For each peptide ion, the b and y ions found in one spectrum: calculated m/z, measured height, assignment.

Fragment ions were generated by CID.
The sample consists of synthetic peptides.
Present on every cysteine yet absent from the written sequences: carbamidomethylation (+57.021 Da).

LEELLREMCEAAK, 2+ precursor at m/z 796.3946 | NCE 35
```text
(243.134 4) <b(2)+>
(289.187 9) <y(3)+>
(355.154 4) <y(6)++>
(372.177 8) <b(3)+>
(418.230 17) <y(4)+>
(419.675 2) <y(7)++>
(485.261 9) <b(4)+>
(554.268 1) <y(9)++>
(578.260 74) <y(5)+>
(587.783 1) <b(9)++>
(598.345 13) <b(5)+>
(610.810 2) <y(10)++>
(652.305 5) <b(10)++>
(675.331 5) <y(11)++>
(687.823 1) <b(11)++>
(709.301 100) <y(6)+>
(723.342 1) <b(12)++>
(739.853 14) <y(12)++>
(838.343 26) <y(7)+>
(883.488 18) <b(7)+>
(994.444 2) <y(8)+>
(1014.529 18) <b(8)+>
(1174.559 8) <b(9)+>
(1303.602 10) <b(10)+>
(1374.639 11) <b(11)+>
(1445.676 20) <b(12)+>
```

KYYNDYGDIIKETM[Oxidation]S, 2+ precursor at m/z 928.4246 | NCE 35
```text
(354.133 15) <y(3)+>
(419.223 7) <y(7)++>
(455.229 11) <b(3)+>
(483.176 7) <y(4)+>
(510.209 7) <b(8)++>
(569.272 7) <b(4)+>
(586.779 4) <y(10)++>
(611.271 78) <y(5)+>
(623.293 11) <b(10)++>
(684.299 85) <b(5)+>
(724.355 48) <y(6)+>
(751.862 33) <b(12)++>
(802.386 41) <b(13)++>
(837.439 48) <y(7)+>
(847.362 30) <b(6)+>
(864.377 30) <y(14)++>
(875.903 93) <b(14)++>
(904.384 7) <b(7)+>
(952.466 7) <y(8)+>
(1009.487 37) <y(9)+>
(1019.411 74) <b(8)+>
(1132.495 44) <b(9)+>
(1172.550 78) <y(10)+>
(1245.579 100) <b(10)+>
(1287.577 15) <y(11)+>
(1373.674 37) <b(11)+>
(1401.620 15) <y(12)+>
(1502.716 22) <b(12)+>
(1564.684 19) <y(13)+>
(1603.764 11) <b(13)+>
(1727.747 7) <y(14)+>
```

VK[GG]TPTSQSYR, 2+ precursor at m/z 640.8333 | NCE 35
```text
(338.182 2) <y(2)+>
(342.214 35) <b(2)+>
(425.214 11) <y(3)+>
(443.261 43) <b(3)+>
(470.230 2) <y(8)++>
(540.314 1) <b(4)+>
(553.273 4) <y(4)+>
(591.299 10) <y(9)++>
(728.394 1) <b(6)+>
(741.353 2) <y(6)+>
(838.405 95) <y(7)+>
(856.452 3) <b(7)+>
(939.453 100) <y(8)+>
(943.484 1) <b(8)+>
(1106.548 1) <b(9)+>
```

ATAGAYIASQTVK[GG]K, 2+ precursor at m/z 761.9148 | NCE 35
```text
(301.151 6) <b(4)+>
(372.188 2) <b(5)+>
(389.251 5) <y(2)+>
(488.319 2) <y(3)+>
(494.793 1) <y(8)++>
(535.251 48) <b(6)+>
(589.367 7) <y(4)+>
(640.354 3) <y(11)++>
(648.335 5) <b(7)+>
(675.872 6) <y(12)++>
(688.862 2) <b(13)++>
(717.425 4) <y(5)+>
(719.372 3) <b(8)+>
(726.396 1) <y(13)++>
(804.457 13) <y(6)+>
(875.495 25) <y(7)+>
(934.463 1) <b(10)+>
(988.579 100) <y(8)+>
(1035.510 2) <b(11)+>
(1134.579 2) <b(12)+>
(1151.642 9) <y(9)+>
(1376.717 5) <b(13)+>
```

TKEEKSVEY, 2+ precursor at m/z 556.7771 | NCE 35
```text
(182.081 14) <y(1)+>
(230.150 27) <b(2)+>
(311.124 7) <y(2)+>
(359.193 18) <b(3)+>
(401.719 2) <b(7)++>
(410.192 2) <y(3)+>
(466.240 52) <b(8)++>
(488.235 15) <b(4)+>
(497.224 4) <y(4)+>
(506.253 21) <y(8)++>
(616.330 15) <b(5)+>
(625.319 13) <y(5)+>
(703.362 5) <b(6)+>
(754.362 26) <y(6)+>
(802.430 34) <b(7)+>
(883.404 100) <y(7)+>
(931.473 32) <b(8)+>
```

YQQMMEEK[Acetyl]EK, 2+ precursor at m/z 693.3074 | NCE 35
```text
(276.155 3) <y(2)+>
(292.129 32) <b(2)+>
(420.188 16) <b(3)+>
(446.261 10) <y(3)+>
(547.746 7) <y(8)++>
(551.228 11) <b(4)+>
(575.304 17) <y(4)+>
(611.776 5) <y(9)++>
(682.269 10) <b(5)+>
(704.346 24) <y(5)+>
(811.311 7) <b(6)+>
(835.387 37) <y(6)+>
(940.354 5) <b(7)+>
(966.427 48) <y(7)+>
(1094.486 100) <y(8)+>
(1110.459 4) <b(8)+>
(1239.502 9) <b(9)+>
```

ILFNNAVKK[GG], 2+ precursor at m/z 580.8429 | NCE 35
```text
(227.175 23) <b(2)+>
(261.156 2) <y(1)+>
(374.244 4) <b(3)+>
(389.251 26) <y(2)+>
(450.769 3) <b(8)++>
(467.759 100) <y(7)++>
(488.319 26) <y(3)+>
(524.301 39) <y(8)++>
(559.356 20) <y(4)+>
(602.330 4) <b(5)+>
(673.399 24) <y(5)+>
(772.435 6) <b(7)+>
(787.442 32) <y(6)+>
(934.510 77) <y(7)+>
(1047.595 2) <y(8)+>
```

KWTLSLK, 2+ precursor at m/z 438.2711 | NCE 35
```text
(147.113 5) <y(1)+>
(260.197 2) <y(2)+>
(315.182 2) <b(2)+>
(347.229 3) <y(3)+>
(365.218 1) <b(6)++>
(374.224 1) <y(6)++>
(416.229 3) <b(3)+>
(460.313 3) <y(4)+>
(529.313 1) <b(4)+>
(561.361 33) <y(5)+>
(616.345 3) <b(5)+>
(729.429 14) <b(6)+>
(747.440 100) <y(6)+>
```

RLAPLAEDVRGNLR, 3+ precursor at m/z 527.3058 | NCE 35
```text
(175.119 1) <y(1)+>
(341.230 1) <b(3)+>
(357.722 100) <y(6)++>
(415.236 5) <y(7)++>
(433.740 1) <b(8)++>
(459.267 4) <y(4)+>
(551.366 2) <b(5)+>
(620.344 3) <y(11)++>
(622.404 2) <b(6)+>
(646.857 1) <b(12)++>
(655.862 2) <y(12)++>
(703.399 3) <b(13)++>
(712.404 5) <y(13)++>
(714.437 1) <y(6)+>
(751.446 2) <b(7)+>
(866.473 31) <b(8)+>
```

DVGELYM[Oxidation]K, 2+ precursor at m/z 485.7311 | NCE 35
```text
(147.113 2) <y(1)+>
(215.103 23) <b(2)+>
(272.124 3) <b(3)+>
(294.148 4) <y(2)+>
(378.683 4) <y(6)++>
(401.167 11) <b(4)+>
(428.218 2) <y(7)++>
(457.212 27) <y(3)+>
(514.251 11) <b(5)+>
(570.296 20) <y(4)+>
(677.314 3) <b(6)+>
(699.338 6) <y(5)+>
(756.360 100) <y(6)+>
(824.349 5) <b(7)+>
```

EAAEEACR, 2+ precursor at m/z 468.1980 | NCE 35
```text
(175.119 49) <y(1)+>
(201.087 36) <b(2)+>
(272.124 6) <b(3)+>
(332.640 14) <y(5)++>
(335.150 38) <y(2)+>
(368.158 23) <y(6)++>
(401.167 11) <b(4)+>
(403.677 6) <y(7)++>
(406.187 100) <y(3)+>
(530.209 2) <b(5)+>
(535.229 91) <y(4)+>
(601.246 9) <b(6)+>
(664.272 22) <y(5)+>
(735.309 18) <y(6)+>
(761.277 12) <b(7)+>
```

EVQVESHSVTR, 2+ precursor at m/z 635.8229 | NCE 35
```text
(276.167 14) <y(2)+>
(357.177 38) <b(3)+>
(375.235 10) <y(3)+>
(456.245 10) <b(4)+>
(457.738 17) <y(8)++>
(462.267 38) <y(4)+>
(521.767 59) <y(9)++>
(571.302 45) <y(10)++>
(585.288 7) <b(5)+>
(599.326 38) <y(5)+>
(686.358 72) <y(6)+>
(809.379 10) <b(7)+>
(815.401 100) <y(7)+>
(896.411 10) <b(8)+>
(914.469 93) <y(8)+>
(995.479 14) <b(9)+>
(1042.528 21) <y(9)+>
(1096.527 7) <b(10)+>
```